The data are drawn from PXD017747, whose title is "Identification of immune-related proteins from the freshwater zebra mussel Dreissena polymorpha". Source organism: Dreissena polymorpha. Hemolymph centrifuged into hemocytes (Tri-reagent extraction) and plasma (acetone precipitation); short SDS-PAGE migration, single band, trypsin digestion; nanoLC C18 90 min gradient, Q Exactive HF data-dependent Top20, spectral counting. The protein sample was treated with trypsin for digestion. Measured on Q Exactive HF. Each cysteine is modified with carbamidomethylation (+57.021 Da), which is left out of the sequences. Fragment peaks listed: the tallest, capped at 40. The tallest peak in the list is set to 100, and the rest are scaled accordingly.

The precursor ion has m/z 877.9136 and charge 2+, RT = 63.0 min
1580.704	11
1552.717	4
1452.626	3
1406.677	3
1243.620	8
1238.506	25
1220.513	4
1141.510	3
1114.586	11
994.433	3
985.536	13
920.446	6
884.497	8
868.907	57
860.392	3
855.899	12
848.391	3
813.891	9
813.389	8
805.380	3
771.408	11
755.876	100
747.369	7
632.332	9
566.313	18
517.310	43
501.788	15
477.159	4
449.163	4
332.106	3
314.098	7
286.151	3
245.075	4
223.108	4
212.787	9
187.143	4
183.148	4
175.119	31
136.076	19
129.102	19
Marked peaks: 175.119 (y1 +R), 517.310 (y4 +LTQ), 632.332 (y5 +D), 501.788 (y8++ +TIR), 566.313 (y9++ +E), 755.876 (y12++ +SYE), 813.389 (y13++ +D), 245.075 (b2 +ED), 332.106 (b3 +S), 1238.506 (b10), 1452.626 (b12 +LT), 1580.704 (b13 +Q), 286.151 (y2-NH3), 771.408 (y6-NH3), 884.497 (y7-NH3), 985.536 (y8-NH3), 1114.586 (y9-NH3), 1243.620 (y10-NH3), 1406.677 (y11-NH3), 747.369 (y12-NH3++), 314.098 (b3-H2O), 477.159 (b4-H2O), 1220.513 (b10-H2O), 1552.717 (a13), 868.907 (prec-H2O++), 136.076 (Y immonium), 813.891 (y13++ isotope)
Best match: EDSYEETIRDLTQR
Est. probability: 99%
Other candidates: none found
PTMs: none; Formula: C72H115N21O30; Calculated monoisotopic mass: 1753.8119 Da; Intensity explained: 85%; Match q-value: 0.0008; From protein: Tropomyosin (DPMN_114642, A0A9D4QRY0); Location: 218-231; Protein's organism: Dreissena polymorpha; Precursor neutral mass: 1753.813 Da